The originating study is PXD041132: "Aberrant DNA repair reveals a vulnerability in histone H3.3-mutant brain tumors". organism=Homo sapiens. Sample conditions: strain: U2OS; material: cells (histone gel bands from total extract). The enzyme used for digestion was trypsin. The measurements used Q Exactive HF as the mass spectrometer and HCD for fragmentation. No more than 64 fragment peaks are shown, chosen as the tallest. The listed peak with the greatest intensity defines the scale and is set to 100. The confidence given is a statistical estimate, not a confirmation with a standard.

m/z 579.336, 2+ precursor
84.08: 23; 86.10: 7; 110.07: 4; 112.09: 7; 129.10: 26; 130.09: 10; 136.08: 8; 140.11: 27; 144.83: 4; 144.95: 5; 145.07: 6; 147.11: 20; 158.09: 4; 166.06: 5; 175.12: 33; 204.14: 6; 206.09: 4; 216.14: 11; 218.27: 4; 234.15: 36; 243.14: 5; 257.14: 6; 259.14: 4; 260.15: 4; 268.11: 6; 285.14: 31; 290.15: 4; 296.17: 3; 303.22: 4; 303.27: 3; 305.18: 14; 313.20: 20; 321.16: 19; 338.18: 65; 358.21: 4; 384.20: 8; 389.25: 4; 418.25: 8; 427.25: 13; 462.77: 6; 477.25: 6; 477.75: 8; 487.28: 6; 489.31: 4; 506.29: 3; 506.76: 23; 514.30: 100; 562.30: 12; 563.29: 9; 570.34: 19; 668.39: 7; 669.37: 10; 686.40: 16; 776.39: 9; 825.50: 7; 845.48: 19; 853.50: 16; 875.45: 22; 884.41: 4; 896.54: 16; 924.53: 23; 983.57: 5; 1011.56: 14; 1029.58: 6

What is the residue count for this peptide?
Length: 11 residues.

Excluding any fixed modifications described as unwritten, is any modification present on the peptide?
Reportable modification: yes; propionylation on K8.

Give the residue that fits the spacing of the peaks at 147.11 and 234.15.
For a gap of 87.04, the match is serine (S), with residue mass 87.03.

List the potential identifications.
VGRPTASK[Propionyl]ASK (0.90)

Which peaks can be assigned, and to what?
234.15,y2
129.10,a2
84.08,Imm-K-NH3
924.53,b9
313.20,b3
147.11,y1
570.34,precursor-H2O^2
845.48,y8
853.50,b8
896.54,a9
1011.56,b10
305.18,y3
427.25,b8^2
216.14,y2-H2O
669.37,b7
130.09,y1-NH3
418.25,b8-H2O^2
825.50,a8
112.09,Imm-R-NH3
462.77,b9^2
983.57,y9-H2O
489.31,y4
296.17,b3-NH3
506.29,b10^2

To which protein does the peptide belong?
Nuclear ubiquitous casein and cyclin-dependent kinase substrate 1 (NUCKS1, Q9H1E3), residues 189 to 199.

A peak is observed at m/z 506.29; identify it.
m/z 506.29 is labelled b10^2, which refers to the first 10 residues (VGRPTASKAS), charge 2+.

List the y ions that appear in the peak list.
y1, y2, y3, y4 and y8.

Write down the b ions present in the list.
b3, b7, b8, b9 and b10.